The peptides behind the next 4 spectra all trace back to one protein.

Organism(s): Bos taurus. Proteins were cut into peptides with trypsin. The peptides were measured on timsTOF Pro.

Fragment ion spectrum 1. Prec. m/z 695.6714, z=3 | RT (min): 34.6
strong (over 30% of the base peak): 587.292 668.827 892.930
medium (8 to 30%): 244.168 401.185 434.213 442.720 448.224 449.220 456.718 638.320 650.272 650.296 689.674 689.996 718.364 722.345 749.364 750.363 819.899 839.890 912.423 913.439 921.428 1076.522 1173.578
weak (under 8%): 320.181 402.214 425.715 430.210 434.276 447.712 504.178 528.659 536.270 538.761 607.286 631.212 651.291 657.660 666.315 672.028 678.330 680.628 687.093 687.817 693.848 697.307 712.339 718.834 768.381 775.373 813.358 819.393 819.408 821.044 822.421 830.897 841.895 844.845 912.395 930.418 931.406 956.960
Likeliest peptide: GDKFW[Oxidation]VYPPEKGEEYPK
Estimated confidence: strong, 90%
Fragment assignments: 244.168 [y2], 425.715 [y7 2+], 430.210 [b4-H2O], 447.712 [b7-H2O 2+], 448.224 [b4], 449.220 [internal-FW[Oxidation]V], 456.718 [b7 2+], 536.270 [y4], 538.761 [y9 2+], 587.292 [y10 2+], 638.320 [y15 3+], 650.296 [b5], 668.827 [y11 2+], 689.674 [p-H2O 3+], 689.996 [p-NH3 3+], 718.364 [y12 2+], 722.345 [y6], 749.364 [b6], 775.373 [b13 2+], 819.393 [y13 2+], 830.897 [b14-H2O 2+], 839.890 [b14 2+], 892.930 [y14 2+], 912.423 [b7], 921.428 [b15 2+], 956.960 [y15 2+], 1076.522 [y9], 1173.578 [y10]

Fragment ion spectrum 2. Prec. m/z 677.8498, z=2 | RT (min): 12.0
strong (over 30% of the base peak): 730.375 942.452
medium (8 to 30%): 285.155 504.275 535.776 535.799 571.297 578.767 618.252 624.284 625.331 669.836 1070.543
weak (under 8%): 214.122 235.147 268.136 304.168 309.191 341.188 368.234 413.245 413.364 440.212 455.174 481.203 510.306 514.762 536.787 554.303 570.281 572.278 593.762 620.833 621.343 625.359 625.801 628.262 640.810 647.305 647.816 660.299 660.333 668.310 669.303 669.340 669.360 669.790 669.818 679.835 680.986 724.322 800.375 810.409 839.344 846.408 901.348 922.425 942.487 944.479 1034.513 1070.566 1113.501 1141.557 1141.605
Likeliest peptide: NVAKPDPEVTER
Estimated confidence: very strong, 99%
Fragment assignments: 214.122 [b2], 285.155 [b3], 304.168 [b6-H2O 2+], 413.245 [b4], 504.275 [y4], 510.306 [b5], 535.776 [y9 2+], 571.297 [y10 2+], 620.833 [y11 2+], 625.331 [b6], 669.340 [p-NH3 2+], 730.375 [y6], 942.452 [y8], 1034.513 [b10-NH3], 1070.543 [y9], 1141.605 [y10]

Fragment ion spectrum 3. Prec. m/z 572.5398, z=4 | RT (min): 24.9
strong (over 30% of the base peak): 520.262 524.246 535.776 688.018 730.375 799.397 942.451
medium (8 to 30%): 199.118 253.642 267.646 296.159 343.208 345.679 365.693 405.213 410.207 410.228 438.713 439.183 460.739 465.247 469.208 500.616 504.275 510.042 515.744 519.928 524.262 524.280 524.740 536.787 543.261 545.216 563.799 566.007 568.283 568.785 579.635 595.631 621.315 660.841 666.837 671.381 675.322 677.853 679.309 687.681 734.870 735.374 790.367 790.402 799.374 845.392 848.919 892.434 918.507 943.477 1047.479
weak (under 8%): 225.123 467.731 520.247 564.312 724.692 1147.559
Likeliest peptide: PELGHGVEGGNVAKPDPEVTER
Estimated confidence: very strong, 99%
Fragment assignments: 345.679 [b7 2+], 365.693 [y6 2+], 405.213 [y3], 410.207 [b8 2+], 438.713 [b9 2+], 439.183 [internal-PDPE], 504.275 [y4], 519.928 [b16 3+], 524.246 [b11 2+], 535.776 [y9 2+], 568.283 [p-NH3 4+], 677.853 [y12 2+], 687.681 [y20 3+], 688.018 [y20 3+ isotope], 730.375 [y6], 734.870 [y14 2+], 735.374 [y14 2+ isotope], 790.402 [y15-H2O 2+], 799.397 [y15 2+], 845.392 [y7], 848.919 [y16 2+], 892.434 [b18 2+], 942.451 [y8], 1047.479 [b11]

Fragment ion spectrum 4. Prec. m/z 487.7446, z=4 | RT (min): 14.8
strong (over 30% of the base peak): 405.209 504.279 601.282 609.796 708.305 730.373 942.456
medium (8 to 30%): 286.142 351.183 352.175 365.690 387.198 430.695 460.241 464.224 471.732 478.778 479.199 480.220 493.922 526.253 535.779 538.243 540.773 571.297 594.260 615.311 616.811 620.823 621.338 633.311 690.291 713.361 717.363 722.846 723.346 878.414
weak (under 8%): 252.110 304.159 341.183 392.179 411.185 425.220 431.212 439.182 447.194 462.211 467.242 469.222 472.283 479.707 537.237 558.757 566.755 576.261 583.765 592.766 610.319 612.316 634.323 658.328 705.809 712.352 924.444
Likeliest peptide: GHGVEGGNVAKPDPEVTER
Estimated confidence: very strong, 99%
Fragment assignments: 252.110 [b3], 286.142 [internal-GVE], 304.159 [y2], 341.183 [internal-KPD], 351.183 [b4], 365.690 [y6 2+], 387.198 [y3-H2O], 405.209 [y3], 439.182 [internal-PDPE], 462.211 [b5-H2O], 471.732 [y8 2+], 480.220 [b5], 504.279 [y4], 535.779 [y9 2+], 537.237 [b6], 571.297 [y10 2+], 576.261 [b7-H2O], 594.260 [b7], 601.282 [b13-NH3 2+], 609.796 [b13 2+], 612.316 [y11-NH3 2+], 615.311 [y5-H2O], 620.823 [y11 2+], 633.311 [y5], 658.328 [b14 2+], 690.291 [b8-H2O], 708.305 [b8], 712.352 [y6-H2O], 722.846 [b15 2+], 730.373 [y6], 878.414 [b10], 924.444 [y8-H2O], 942.456 [y8]

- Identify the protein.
  Hemopexin (HPX, Q3SZV7).

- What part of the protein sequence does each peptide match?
  PELGHGVEGGNVAKPDPEVTER (30-51), GHGVEGGNVAKPDPEVTER (33-51), NVAKPDPEVTER (40-51), GDKFWVYPPEKGEEYPK (115-131).

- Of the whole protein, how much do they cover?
  39 of its 459 residues (8%).